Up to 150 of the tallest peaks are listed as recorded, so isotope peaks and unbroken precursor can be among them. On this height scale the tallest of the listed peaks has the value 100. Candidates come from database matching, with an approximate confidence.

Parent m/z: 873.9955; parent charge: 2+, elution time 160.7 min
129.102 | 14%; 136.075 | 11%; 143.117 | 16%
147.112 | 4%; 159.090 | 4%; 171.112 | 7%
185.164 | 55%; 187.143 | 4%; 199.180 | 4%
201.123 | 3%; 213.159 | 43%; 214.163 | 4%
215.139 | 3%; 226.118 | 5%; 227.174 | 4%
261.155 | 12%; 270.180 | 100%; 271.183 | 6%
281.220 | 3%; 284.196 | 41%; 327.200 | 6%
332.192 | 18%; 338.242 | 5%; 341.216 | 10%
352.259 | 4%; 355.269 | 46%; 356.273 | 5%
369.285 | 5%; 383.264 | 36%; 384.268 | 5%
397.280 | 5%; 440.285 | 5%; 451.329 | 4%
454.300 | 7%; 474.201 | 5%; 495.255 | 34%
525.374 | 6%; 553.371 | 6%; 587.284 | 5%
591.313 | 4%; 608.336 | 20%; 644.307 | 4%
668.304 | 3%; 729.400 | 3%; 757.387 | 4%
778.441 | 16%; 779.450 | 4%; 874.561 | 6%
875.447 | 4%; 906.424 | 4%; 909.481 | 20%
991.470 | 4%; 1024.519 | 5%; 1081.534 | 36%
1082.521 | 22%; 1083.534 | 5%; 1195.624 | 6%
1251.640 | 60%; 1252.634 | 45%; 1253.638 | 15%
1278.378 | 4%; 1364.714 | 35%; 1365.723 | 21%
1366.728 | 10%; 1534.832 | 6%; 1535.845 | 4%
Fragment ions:
147.11: y1 +K
261.16: y2 +N
332.19: y3 +A
495.26: y4 +Y
608.34: y5 +L
778.44: y7 +GL
909.48: y8 +M
1024.52: y9 +D
1081.53: y10 +G
1251.64: y12 +GL
1364.71: y13 +I
1534.83: y15 +GI
213.16: b2 +VI
270.18: b3 +G
383.26: b4 +I
553.37: b6 +IG
129.10: y1-H2O
591.31: y5-NH3
185.16: a2
355.27: a4
525.37: a6
143.12: internal IG-CO
171.11: internal IG
199.18: internal II-CO
227.17: internal II
284.20: internal IGI
341.22: internal GIIG
397.28: internal IGII
136.08: Imm-Y
214.16: b2 13C
271.18: b3 13C
356.27: a4 13C
384.27: b4 13C
779.45: y7 13C
1252.63: y12 13C
1253.64: y12 13C2
1365.72: y13 13C
1366.73: y13 13C2
1535.85: y15 13C
Putative peptide: VIGIIGLGDMGLLYANK
Confidence: firm, 99%
Competing matches: none close
Monoisotopic mass: 1745.9750 Da; Precursor error: +0.8 ppm; Bonds covered: 14 of 16; Protein: Prephenate dehydrogenase [NADP(+)] (TYR1, P20049); Location: 15-31

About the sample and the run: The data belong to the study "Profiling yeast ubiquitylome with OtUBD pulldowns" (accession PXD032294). Source species: Saccharomyces cerevisiae. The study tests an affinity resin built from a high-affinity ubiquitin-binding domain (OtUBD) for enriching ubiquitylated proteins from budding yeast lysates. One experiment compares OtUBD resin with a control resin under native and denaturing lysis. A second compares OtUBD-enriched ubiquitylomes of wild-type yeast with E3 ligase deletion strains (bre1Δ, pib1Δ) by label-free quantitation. Conditions of this sample: material: whole cell lysate, affinity pulldown eluate; medium: YPD; time: mid-exponential phase. Proteins were proteolysed with trypsin. Instrument | Q Exactive.